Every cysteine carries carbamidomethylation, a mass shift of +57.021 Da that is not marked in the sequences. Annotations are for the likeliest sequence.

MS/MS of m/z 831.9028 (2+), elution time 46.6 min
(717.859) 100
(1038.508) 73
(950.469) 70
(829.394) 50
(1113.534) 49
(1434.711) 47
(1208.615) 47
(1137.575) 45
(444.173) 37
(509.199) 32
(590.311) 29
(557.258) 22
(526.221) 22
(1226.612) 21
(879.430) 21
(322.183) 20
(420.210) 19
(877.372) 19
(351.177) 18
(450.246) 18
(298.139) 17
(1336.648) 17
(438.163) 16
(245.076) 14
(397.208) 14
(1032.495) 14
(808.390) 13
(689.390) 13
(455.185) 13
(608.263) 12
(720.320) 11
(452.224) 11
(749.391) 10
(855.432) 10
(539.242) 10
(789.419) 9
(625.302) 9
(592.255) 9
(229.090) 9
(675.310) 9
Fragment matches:
| m/z | ion |
|---|---|
| 420.21 | y4 |
| 590.31 | y6 |
| 689.39 | y7 |
| 1038.51 | y10 |
| 1137.58 | y11 |
| 1208.62 | y12 |
| 1434.71 | y14 |
| 717.86 | y14++ |
| 229.09 | b2 |
| 455.19 | b4 |
| 526.22 | b5 |
| 625.30 | b6 |
| 438.16 | b4-NH3 |
| 509.20 | b5-NH3 |
| 608.26 | b6-NH3 |
| 298.14 | int. PEA |
| 397.21 | int. PEAV |
Proposed peptides:
  NNPEAVSDFVGLESGK - strong, 90%
Chemical formula: C71H111N19O27
Calculated mass: 1661.7897 Da
Precursor error: +0.8 ppm
Share of listed intensity explained: 52%
Bond coverage: 7 of 15
Neutral mass: 1661.791 Da
Order not fixed by the main ion series: P3-E4, S7-F9, G11-L12, E13-K16

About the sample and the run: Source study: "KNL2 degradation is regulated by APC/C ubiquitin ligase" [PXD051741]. The analysed material came from Arabidopsis thaliana. Conditions of this sample: extract: IgG bead affinity purification, in-gel tryptic digest. Proteins were cut into peptides with trypsin. The instrument was maXis.